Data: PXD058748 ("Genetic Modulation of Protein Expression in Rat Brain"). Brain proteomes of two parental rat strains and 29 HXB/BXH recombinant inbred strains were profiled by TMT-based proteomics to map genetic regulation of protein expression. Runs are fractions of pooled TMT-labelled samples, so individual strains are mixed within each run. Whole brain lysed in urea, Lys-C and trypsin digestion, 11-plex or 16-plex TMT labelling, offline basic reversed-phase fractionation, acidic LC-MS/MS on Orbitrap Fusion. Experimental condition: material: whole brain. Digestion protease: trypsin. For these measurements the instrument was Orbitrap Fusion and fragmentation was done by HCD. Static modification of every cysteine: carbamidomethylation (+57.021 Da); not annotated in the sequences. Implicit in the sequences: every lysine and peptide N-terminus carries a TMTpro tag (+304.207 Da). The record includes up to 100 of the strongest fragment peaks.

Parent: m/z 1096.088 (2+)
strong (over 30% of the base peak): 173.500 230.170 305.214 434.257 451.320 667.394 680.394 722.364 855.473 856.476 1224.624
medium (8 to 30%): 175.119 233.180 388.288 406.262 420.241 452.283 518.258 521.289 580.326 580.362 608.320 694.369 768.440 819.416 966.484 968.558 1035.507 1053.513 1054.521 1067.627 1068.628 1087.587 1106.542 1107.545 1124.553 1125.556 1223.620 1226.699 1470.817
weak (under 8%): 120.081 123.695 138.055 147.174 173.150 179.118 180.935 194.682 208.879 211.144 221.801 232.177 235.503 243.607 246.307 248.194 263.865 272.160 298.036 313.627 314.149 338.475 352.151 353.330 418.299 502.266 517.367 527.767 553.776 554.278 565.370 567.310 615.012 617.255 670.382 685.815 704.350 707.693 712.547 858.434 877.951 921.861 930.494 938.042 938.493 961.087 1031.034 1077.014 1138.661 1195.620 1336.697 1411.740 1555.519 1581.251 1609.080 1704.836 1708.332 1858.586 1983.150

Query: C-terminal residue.
Lysine, symbol K.

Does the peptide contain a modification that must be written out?
No, there is none to report.

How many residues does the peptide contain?
It has 15 residues.

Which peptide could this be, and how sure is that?
1. ESSNPFSAVISTSEK | confident, 99%

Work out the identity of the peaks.
451.320 -> y1 +K; 580.362 -> y2 +E; 667.394 -> y3 +S; 768.440 -> y4 +T; 855.473 -> y5 +S; 968.558 -> y6 +I; 1067.627 -> y7 +V; 1138.661 -> y8 +A; 434.257 -> b1 +E; 521.289 -> b2 +S; 608.320 -> b3 +S; 722.364 -> b4 +N; 819.416 -> b5 +P; 966.484 -> b6 +F; 1053.513 -> b7 +S; 1124.553 -> b8 +A; 1223.620 -> b9 +V; 1336.697 -> b10 +I; 704.350 -> b4-H2O; 1035.507 -> b7-H2O; 1106.542 -> b8-H2O; 406.262 -> a1; 580.326 -> a3; 694.369 -> a4; 938.493 -> a6; 1195.620 -> a9; 502.266 -> internal PFSAV; 120.081 -> immonium F; 305.214 -> cleaved tag; 1054.521 -> b7 M+1; 1125.556 -> b8 M+1; 1224.624 -> b9 M+1

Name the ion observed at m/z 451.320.
The signal at m/z 451.320 corresponds to y1, namely the last residue (K), charge 1+.

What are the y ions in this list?
y1, y2, y3, y4, y5, y6, y7 and y8.